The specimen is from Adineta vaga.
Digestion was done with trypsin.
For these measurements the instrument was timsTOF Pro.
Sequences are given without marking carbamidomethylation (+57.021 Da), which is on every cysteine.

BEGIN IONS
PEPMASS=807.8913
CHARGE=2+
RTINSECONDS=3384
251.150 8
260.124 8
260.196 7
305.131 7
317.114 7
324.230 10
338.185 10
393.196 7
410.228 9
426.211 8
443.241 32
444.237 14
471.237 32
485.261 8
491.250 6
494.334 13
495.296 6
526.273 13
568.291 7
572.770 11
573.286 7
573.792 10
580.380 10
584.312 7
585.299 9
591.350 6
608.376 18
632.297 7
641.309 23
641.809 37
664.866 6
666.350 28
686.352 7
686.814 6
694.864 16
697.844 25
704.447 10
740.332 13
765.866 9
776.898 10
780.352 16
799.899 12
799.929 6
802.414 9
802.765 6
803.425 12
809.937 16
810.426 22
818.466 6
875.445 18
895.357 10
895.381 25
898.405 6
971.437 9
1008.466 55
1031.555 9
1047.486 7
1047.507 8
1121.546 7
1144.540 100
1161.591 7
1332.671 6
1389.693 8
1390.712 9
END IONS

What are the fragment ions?
y9	1144.540
y10(2+) isotope	641.809
a4	443.241
b4	471.237
y11(2+)	697.844
y10(2+)	641.309
y6	875.445
b7	740.332
y9(2+)	572.770
y2	338.185
y8	1047.486
b5	568.291
y10-18(2+)	632.297

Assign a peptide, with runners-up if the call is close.
GYLHPGDLNYFYR - confident, 99%

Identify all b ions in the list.
b4, b5 and b7.